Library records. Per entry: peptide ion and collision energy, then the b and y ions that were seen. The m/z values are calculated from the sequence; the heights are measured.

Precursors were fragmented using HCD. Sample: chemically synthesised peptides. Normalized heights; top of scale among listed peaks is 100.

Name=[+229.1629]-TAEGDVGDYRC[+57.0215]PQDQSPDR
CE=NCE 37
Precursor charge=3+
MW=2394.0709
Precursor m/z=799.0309
m/z,rel_int,assignment
175.12,34,y1
331.22,8,b1
387.20,6,y3
402.26,6,b2
471.72,2,y8^2+
474.23,5,y4
531.30,10,b3
551.73,1,y9^2+
588.32,2,b4
602.29,42,y5
629.78,2,y10^2+
647.32,6,b10^2+
703.35,43,b5
711.31,100,y11^2+
717.32,5,y6
727.33,1,b11^2+
797.34,1,y13^2+
802.41,5,b6
839.89,5,b13^2+
845.37,1,y7
846.87,28,y14^2+
859.44,4,b7
897.40,28,b14^2+
932.90,5,y16^2+
942.43,16,y8
961.43,4,b15^2+
974.46,39,b8
997.42,1,y17^2+
1004.95,2,b16^2+
1032.94,1,y18^2+
1102.46,7,y9
1110.99,7,b18^2+

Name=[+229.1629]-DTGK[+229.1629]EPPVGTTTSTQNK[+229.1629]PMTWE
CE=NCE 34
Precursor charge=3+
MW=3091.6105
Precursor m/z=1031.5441
m/z,rel_int,assignment
334.14,10,y2
345.20,47,b1
430.77,25,b4^2+
435.19,10,y3
446.24,11,b2
495.29,100,b5^2+
503.27,5,b3
543.81,68,b6^2+
592.34,20,b7^2+
641.87,45,b8^2+
663.28,21,y5
670.38,26,b9^2+
720.91,24,b10^2+
771.43,18,b11^2+
821.96,10,b12^2+
860.52,17,b4
865.47,6,b13^2+
916.00,4,b14^2+
980.03,4,b15^2+
989.57,55,b5
1020.54,18,y6
1037.05,6,b16^2+
1052.53,4,y17^2+
1086.62,6,b6
1134.58,9,y7
1215.68,5,b17^2+
1262.64,5,y8
1282.74,5,b8
1339.76,3,b9
1363.69,4,y9
1450.72,3,y10

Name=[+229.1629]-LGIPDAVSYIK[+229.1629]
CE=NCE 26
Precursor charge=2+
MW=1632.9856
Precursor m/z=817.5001
m/z,rel_int,assignment
343.25,16,b1
376.28,20,y1
400.28,14,b2
489.36,7,y2
513.36,100,b3
561.32,3,y8^2+
652.42,6,y3
725.44,32,b5
739.46,15,y4
796.48,6,b6
838.52,4,y5
895.55,8,b7
909.56,29,y6
982.58,3,b8
1121.64,76,y8
1145.64,4,b9
1258.72,7,b10
1291.75,12,y10

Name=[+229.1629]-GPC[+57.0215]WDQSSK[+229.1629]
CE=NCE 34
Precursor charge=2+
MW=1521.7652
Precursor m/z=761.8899
m/z,rel_int,assignment
287.19,45,b1
376.28,38,y1
463.31,23,y2
544.28,18,b3
550.34,33,y3
618.80,21,y8^2+
678.40,100,y4
730.35,23,b4
793.43,38,y5
845.38,99,b5
973.44,15,b6
979.50,16,y6
1060.47,9,b7
1139.54,7,y7
1147.50,7,b8
1236.59,20,y8

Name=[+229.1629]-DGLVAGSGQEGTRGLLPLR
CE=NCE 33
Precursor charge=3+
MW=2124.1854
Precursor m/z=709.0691
m/z,rel_int,assignment
175.12,100,y1
345.20,31,b1
385.26,26,y3
402.22,7,b2
463.30,4,y8^2+
491.81,69,y9^2+
498.34,9,y4
515.30,30,b3
614.37,42,b4
648.87,7,y12^2+
668.45,19,y6
685.41,29,b5
692.39,9,y13^2+
720.90,18,y14^2+
729.38,20,b13^2+
742.43,18,b6
756.42,33,y15^2+
757.89,7,b14^2+
805.95,23,y16^2+
814.43,29,b15^2+
829.46,9,b7
862.49,11,y17^2+
870.98,74,b16^2+
886.48,8,b8
891.01,49,y18^2+
919.50,14,b17^2+
976.04,58,b18^2+
1143.58,15,b10

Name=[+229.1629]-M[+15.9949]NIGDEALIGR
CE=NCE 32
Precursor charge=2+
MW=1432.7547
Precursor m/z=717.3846
m/z,rel_int,assignment
175.12,21,y1
232.14,9,y2
345.22,5,y3
377.21,9,b1
458.31,4,y4
491.25,6,b2
529.35,39,y5
604.33,9,b3
658.39,100,y6
661.35,2,b4
773.42,5,y7
776.38,21,b5
830.44,34,y8
905.42,12,b6
943.52,14,y9
976.46,22,b7
1057.56,36,y10
1089.54,17,b8
1202.63,4,b9
1259.65,4,b10

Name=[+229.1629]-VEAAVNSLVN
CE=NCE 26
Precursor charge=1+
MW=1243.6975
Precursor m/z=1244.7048
m/z,rel_int,assignment
329.24,5,b1
458.28,7,b2
529.32,8,b3
600.36,18,b4
699.42,36,b5
813.47,20,b6
900.50,28,b7
916.47,1,y9
1013.58,51,b8
1112.65,100,b9

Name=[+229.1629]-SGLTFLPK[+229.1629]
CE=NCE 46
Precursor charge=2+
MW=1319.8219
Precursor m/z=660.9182
m/z,rel_int,assignment
317.20,43,b1
374.22,67,b2
376.28,56,y1
473.33,98,y2
487.31,71,b3
586.41,11,y3
588.36,100,b4
735.42,37,b5
848.51,9,b6

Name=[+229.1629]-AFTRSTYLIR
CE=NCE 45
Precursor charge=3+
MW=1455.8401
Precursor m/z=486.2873
m/z,rel_int,assignment
175.12,100,y1
288.20,16,y2
301.21,61,b1
353.22,8,b4^2+
396.73,4,b5^2+
401.29,22,y3
447.26,16,b6^2+
448.28,41,b2
505.29,7,y8^2+
528.79,15,b7^2+
549.32,18,b3
564.35,20,y4
578.83,2,y9^2+
585.33,3,b8^2+
665.40,14,y5
752.43,25,y6
893.50,4,b6
1056.57,3,b7

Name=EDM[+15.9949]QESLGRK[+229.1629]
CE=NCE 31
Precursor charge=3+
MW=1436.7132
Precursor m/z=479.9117
m/z,rel_int,assignment
245.08,5,b2
266.69,4,y2^2+
295.20,27,y3^2+
351.74,16,y4^2+
376.28,11,y1
392.11,2,b3
395.26,88,y5^2+
459.78,100,y6^2+
523.81,93,y7^2+
597.33,20,y8^2+
654.84,9,y9^2+

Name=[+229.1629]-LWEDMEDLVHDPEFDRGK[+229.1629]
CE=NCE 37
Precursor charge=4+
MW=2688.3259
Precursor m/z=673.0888
m/z,rel_int,assignment
295.20,7,y3^2+
343.25,5,b1
376.28,1,y1
426.25,6,y5^2+
433.30,4,y2
443.90,16,y9^3+
476.92,2,y10^3+
514.61,1,y11^3+
529.33,5,b2
539.30,100,y7^2+
552.96,1,y12^3+
589.40,2,y3
596.81,13,y8^2+
658.38,5,b3
665.34,29,y9^2+
714.88,10,y10^2+
771.42,3,y11^2+
773.40,18,b4
806.88,2,b11^2+
828.93,3,y12^2+
893.45,1,y13^2+
904.44,6,b5
1033.49,2,b6
1077.59,3,y7
1148.51,14,b7
1261.60,4,b8
1360.67,2,b9

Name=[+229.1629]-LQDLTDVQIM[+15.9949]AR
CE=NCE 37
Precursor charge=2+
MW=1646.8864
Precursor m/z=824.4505
m/z,rel_int,assignment
175.12,31,y1
246.16,15,y2
343.25,50,b1
393.19,1,y3
471.31,23,b2
586.34,84,b3
699.42,19,b4
733.40,7,y6
800.47,16,b5
915.50,100,b6
1014.57,34,b7
1062.56,4,y9
1142.63,35,b8
1177.59,2,y10
1255.71,7,b9
1305.65,2,y11
1473.78,2,b11

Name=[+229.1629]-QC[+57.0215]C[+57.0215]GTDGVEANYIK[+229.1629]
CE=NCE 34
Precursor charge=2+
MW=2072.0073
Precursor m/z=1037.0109
m/z,rel_int,assignment
358.23,45,b1
376.28,100,y1
489.36,34,y2
518.26,15,b2
652.42,20,y3
678.29,9,b3
735.31,5,b4
766.47,14,y4
836.36,7,b5
837.50,18,y5
951.39,46,b6
966.55,13,y6
1008.41,8,b7
1107.48,9,b8
1122.64,24,y8
1236.52,5,b9
1307.56,2,b10
1421.60,2,b11